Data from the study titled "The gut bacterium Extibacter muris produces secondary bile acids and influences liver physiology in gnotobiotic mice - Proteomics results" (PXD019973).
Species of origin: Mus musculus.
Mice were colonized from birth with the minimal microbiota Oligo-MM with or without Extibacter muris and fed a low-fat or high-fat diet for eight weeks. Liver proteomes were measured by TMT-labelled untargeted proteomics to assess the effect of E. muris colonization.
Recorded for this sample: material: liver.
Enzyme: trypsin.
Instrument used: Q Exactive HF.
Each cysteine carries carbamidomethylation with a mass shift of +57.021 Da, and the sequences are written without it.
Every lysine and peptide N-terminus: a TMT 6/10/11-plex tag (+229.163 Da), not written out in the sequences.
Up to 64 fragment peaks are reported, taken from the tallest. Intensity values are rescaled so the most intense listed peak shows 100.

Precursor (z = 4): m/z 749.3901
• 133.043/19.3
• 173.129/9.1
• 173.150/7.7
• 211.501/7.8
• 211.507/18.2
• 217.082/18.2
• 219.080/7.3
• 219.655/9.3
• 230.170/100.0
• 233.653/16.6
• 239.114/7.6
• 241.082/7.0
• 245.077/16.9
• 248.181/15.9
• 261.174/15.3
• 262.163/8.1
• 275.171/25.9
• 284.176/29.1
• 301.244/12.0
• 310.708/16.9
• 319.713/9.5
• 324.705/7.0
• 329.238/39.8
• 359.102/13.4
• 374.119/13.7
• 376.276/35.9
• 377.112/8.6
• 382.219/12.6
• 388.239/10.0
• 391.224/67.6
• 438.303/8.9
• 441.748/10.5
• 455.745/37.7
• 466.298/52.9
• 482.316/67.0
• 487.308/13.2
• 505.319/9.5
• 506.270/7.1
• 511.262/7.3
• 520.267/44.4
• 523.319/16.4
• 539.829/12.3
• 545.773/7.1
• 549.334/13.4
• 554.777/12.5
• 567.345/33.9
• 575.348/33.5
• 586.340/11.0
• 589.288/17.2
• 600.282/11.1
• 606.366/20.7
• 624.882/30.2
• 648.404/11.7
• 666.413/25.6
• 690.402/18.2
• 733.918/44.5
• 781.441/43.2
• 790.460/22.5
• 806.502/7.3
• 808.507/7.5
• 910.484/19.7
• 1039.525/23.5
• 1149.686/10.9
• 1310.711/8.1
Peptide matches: {"VHTVDEECSELSMVADKTEK": "99%"}
Calculated monoisotopic mass: 2993.5294 Da
Mass error: +0.6 ppm
Matched intensity: 82%
Bond coverage: 18 of 19
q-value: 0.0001
Protein's organism: Mus musculus
Precursor neutral mass: 2993.531 Da
Residues the ladder does not order: S9-E10
Peak labels:
* 230.17 = intact tag
* 391.22 = b5^2
* 482.32 = y4^2
* 466.30 = b2
* 733.92 = y9^2
* 520.27 = b7^2
* 781.44 = b5
* 329.24 = b1
* 455.75 = b6^2
* 376.28 = y1
* 567.35 = b3
* 575.35 = y6^2
* 624.88 = y7^2
* 284.18 = b3^2
* 275.17 = b3-H2O^2
* 666.41 = b4
* 1039.53 = b7
* 790.46 = y10^2
* 606.37 = y3
* 910.48 = b6
* 133.04 = imm. C(cam)
* 217.08 = int(SE)
* 690.40 = y8^2
* 245.08 = int(DE)
* 233.65 = b2^2
* 374.12 = int(DEE)
* 549.33 = b3-H2O
* 359.10 = int(ECS-H2O)
* 487.31 = y2-H2O
* 382.22 = b5-H2O^2
* 539.83 = y5^2
* 301.24 = a1
* 648.40 = b4-H2O
* 600.28 = b8^2
* 1149.69 = y6
* 505.32 = y2
* 438.30 = a2
* 377.11 = int(ECS)
* 239.11 = int(HT)
* 511.26 = b7-H2O^2
* 219.08 = int(SM)
* 324.71 = b4-H2O^2